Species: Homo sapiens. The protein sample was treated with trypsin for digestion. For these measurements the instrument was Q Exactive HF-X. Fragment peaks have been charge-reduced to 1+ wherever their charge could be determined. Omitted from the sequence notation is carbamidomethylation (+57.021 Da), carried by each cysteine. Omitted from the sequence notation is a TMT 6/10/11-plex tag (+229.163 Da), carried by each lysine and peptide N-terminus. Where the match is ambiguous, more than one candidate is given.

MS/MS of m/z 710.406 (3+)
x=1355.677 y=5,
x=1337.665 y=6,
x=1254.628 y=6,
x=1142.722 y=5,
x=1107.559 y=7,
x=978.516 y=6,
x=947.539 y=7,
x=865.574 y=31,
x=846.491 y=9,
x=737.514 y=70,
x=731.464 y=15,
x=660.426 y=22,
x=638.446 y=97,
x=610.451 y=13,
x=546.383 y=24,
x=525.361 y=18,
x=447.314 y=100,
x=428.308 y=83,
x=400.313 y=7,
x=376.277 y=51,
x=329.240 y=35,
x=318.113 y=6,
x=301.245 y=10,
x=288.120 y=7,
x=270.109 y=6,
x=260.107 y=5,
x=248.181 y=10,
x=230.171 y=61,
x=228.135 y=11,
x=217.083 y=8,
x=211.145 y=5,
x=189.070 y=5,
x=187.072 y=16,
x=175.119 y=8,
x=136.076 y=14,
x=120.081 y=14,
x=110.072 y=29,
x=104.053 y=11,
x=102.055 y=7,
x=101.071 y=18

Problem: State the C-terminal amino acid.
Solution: Lysine, written K.

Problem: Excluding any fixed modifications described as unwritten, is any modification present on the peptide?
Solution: None.

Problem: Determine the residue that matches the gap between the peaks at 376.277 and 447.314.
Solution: Delta = 71.037; match: alanine (A) (residue mass 71.037).

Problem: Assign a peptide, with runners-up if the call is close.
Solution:
#1 VVPLVQMGETDANVAK 0.99

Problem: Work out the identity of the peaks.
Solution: 376.277 [y1] | 447.314 [y2] | 546.383 [y3] | 660.426 [y4] | 731.464 [y5] | 846.491 [y6] | 947.539 [y7] | 329.240 [b1] | 428.308 [b2] | 525.361 [b3] | 638.446 [b4] | 737.514 [b5] | 865.574 [b6] | 301.245 [a1] | 400.313 [a2] | 610.451 [a4] | 187.072 [internal-GE] | 189.070 [internal-MG] | 211.145 [internal-PL] | 217.083 [internal-TD] | 228.135 [internal-VQ] | 260.107 [internal-QM] | 270.109 [internal-GET-18] | 288.120 [internal-GET] | 318.113 [internal-MGE] | 101.071 [Q immonium] | 102.055 [E immonium] | 104.053 [M immonium] | 230.171 [whole tag]

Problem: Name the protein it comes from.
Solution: Corrinoid adenosyltransferase MMAB (MMAB, Q96EY8), residues 196 to 211.

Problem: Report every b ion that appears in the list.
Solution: b1, b2, b3, b4, b5 and b6.